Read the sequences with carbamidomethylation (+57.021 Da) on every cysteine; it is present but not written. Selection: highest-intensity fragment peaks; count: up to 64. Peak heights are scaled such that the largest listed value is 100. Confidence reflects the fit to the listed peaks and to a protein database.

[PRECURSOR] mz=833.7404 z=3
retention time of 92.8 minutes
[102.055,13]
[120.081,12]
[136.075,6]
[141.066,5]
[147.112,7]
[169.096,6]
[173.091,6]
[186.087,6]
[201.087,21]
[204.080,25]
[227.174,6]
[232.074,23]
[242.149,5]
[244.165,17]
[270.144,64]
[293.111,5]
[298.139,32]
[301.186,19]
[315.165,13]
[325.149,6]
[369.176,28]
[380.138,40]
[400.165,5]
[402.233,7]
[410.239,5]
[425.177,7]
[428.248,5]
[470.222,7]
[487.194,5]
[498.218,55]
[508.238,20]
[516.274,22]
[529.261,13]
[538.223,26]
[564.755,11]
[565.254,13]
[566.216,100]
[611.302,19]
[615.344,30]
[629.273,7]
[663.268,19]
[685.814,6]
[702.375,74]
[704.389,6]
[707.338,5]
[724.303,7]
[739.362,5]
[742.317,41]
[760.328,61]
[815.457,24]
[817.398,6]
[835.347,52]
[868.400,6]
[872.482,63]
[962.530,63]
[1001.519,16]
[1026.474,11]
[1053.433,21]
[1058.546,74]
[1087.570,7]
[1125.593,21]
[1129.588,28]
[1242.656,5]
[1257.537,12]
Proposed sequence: CAPASSSVPAEAELAGEGISVNTGPK
Est. probability: 0.99
PTMs: only the fixed ones; Chemical formula: C104H171N29O40S; Calculated mass: 2498.1959 Da; Precursor error: +1.4 ppm; Intensity explained: 57%; Backbone bonds with an ion: 17 of 25; Protein match: Phosducin-like protein (PDCL, Q13371); Neutral mass: 2498.199 Da
Assignments:
[102.055,13] = imm. E
[120.081,12] = ?
[136.075,6] = ?
[141.066,5] = ?
[147.112,7] = y1
[169.096,6] = internal AP
[173.091,6] = internal AE-CO
[186.087,6] = ?
[201.087,21] = internal AE
[204.080,25] = a2
[227.174,6] = ?
[232.074,23] = b2
[242.149,5] = internal LAG
[244.165,17] = y2
[270.144,64] = ?
[293.111,5] = ?
[298.139,32] = internal PAE
[301.186,19] = y3
[315.165,13] = internal VNT
[325.149,6] = ?
[369.176,28] = internal PAEA
[380.138,40] = ?
[400.165,5] = b4
[402.233,7] = y4
[410.239,5] = ?
[425.177,7] = ?
[428.248,5] = ?
[470.222,7] = ?
[487.194,5] = b5
[498.218,55] = internal PAEAE
[508.238,20] = ?
[516.274,22] = y5
[529.261,13] = internal PASSSV
[538.223,26] = ?
[564.755,11] = ?
[565.254,13] = ?
[566.216,100] = ?
[611.302,19] = internal PAEAEL
[615.344,30] = y6
[629.273,7] = ?
[663.268,19] = ?
[685.814,6] = ?
[702.375,74] = y7
[704.389,6] = ?
[707.338,5] = ?
[724.303,7] = ?
[739.362,5] = ?
[742.317,41] = b8-H2O
[760.328,61] = b8
[815.457,24] = y8
[817.398,6] = ?
[835.347,52] = ?
[868.400,6] = ?
[872.482,63] = y9
[962.530,63] = ?
[1001.519,16] = y10
[1026.474,11] = ?
[1053.433,21] = ?
[1058.546,74] = y11
[1087.570,7] = ?
[1125.593,21] = ?
[1129.588,28] = y12
[1242.656,5] = y13
[1257.537,12] = b13

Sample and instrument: The material is from Homo sapiens. The sample: method: strong cation exchange fractionation; extract: strong cation exchange peptide fraction; fraction: SCX fraction 2. For digestion, trypsin was used. Dissociation method: HCD.